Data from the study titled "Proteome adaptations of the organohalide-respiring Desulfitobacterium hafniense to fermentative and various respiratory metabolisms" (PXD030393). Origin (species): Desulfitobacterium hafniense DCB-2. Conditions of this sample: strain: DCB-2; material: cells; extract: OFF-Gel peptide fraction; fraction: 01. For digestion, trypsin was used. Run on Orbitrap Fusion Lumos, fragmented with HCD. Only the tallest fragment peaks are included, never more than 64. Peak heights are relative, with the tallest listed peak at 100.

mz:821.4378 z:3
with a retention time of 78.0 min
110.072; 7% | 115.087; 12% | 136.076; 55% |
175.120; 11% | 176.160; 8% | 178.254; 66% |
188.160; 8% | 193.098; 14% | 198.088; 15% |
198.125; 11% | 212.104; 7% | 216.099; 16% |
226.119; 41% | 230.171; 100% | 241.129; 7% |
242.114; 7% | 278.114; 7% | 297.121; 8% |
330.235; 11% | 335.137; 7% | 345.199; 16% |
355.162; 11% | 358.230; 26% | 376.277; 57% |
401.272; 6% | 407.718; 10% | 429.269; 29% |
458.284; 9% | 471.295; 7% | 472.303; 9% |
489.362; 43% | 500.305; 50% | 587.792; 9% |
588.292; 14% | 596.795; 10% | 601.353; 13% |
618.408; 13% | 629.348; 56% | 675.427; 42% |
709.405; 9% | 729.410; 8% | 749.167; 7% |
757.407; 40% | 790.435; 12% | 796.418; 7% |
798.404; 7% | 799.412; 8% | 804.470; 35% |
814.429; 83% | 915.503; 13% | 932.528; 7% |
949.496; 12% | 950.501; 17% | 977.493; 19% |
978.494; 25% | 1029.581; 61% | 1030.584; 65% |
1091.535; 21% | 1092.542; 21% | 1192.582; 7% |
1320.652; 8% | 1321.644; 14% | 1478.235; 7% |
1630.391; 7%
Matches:
1) [+229.1629]-QAAEQGYNTAGIPQEGELK[+229.1629] (0.99)
Calculated monoisotopic mass: 2461.2855 Da; Precursor mass error: +2.5 ppm; Matched intensity: 74%; Backbone bonds with an ion: 17 of 18; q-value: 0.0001; Source protein: Arginine--tRNA ligase (argS, B8FZ89); Position in protein: 453-471; Species: Desulfitobacterium hafniense; Observed mass: 2461.292 Da
Peak assignments: 230.171 [cleaved tag], 814.429 [b6], 1030.584 [y7 iso1], 1029.581 [y7], 376.277 [y1], 629.348 [b4], 136.076 [immonium Y], 500.305 [b3], 489.362 [y2], 675.427 [y4], 226.119 [internal PQ], 757.407 [b5], 804.470 [y5], 429.269 [b2], 358.230 [b1], 1092.542 [b8 iso1], 1091.535 [b8], 977.493 [b7], 216.099 [internal NT], 198.088 [internal NT-H2O], 601.353 [a4], 618.408 [y3], 915.503 [y6-NH3], 949.496 [a7], 198.125 [internal PQ-CO], 355.162 [internal PQE], 330.235 [a1], 729.410 [a5], 1320.652 [b11], 932.528 [y6], 1192.582 [b9], 278.114 [internal YN], 796.418 [b6-H2O], 335.137 [internal GYN], 401.272 [a2]